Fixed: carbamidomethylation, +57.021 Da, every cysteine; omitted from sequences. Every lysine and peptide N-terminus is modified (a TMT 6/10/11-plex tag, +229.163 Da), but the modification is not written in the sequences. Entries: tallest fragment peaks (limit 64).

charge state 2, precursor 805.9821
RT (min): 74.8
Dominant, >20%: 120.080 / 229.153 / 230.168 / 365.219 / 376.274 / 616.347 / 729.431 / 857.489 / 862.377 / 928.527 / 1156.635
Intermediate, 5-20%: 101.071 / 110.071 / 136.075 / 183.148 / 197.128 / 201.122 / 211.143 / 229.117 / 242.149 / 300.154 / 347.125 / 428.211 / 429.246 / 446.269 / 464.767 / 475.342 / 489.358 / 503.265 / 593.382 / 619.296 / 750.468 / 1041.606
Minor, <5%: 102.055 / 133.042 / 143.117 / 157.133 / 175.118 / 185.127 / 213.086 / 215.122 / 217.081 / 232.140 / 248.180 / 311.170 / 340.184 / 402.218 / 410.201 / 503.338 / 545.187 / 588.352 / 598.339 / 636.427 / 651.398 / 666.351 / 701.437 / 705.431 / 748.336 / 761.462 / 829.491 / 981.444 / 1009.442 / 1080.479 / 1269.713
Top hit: GDTLLQALDLLPL
Confidence: 0.99
Formula: C71[13C]4H128N15[15N]O22; Calculated monoisotopic mass: 1609.9494 Da; Precursor mass error: +0.2 ppm; Share of listed intensity explained: 59%; Protein: Stalled ribosome sensor GCN1 (GCN1, Q92616); Location: 456-468; Precursor neutral mass: 1609.950 Da; Specificity: one end was not made by the enzyme; Order taken from the database: G1-D2, P12-L13
Assignments: y2 229.153, b2 402.218, b3 503.265, b4 616.347, b5 729.431, b6 857.489, b7 928.527, b8 1041.606, b9 1156.635, b10 1269.713, y2-H2O 211.143, b4-H2O 598.339, a4 588.352, a5 701.437, a6 829.491, internal-AL-CO 157.133, internal-AL 185.127, internal-LD-CO 201.122, internal-DT 217.081, internal-LD 229.117, internal-LQ 242.149, internal-ALD 300.154, internal-QALD 428.211, imm Q 101.071, tag ion 230.168

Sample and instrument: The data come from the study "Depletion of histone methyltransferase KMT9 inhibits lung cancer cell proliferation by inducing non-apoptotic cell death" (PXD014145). Biological source: Homo sapiens. Sample conditions: strain: A549; material: cells; time: 3 days after transfection; medium: DMEM with 10% fetal calf serum; mixed conditions: siControl and siKMT9alpha knock-down, 4 replicates each. The digestion used trypsin. Precursors were fragmented using HCD; instrument: Q Exactive.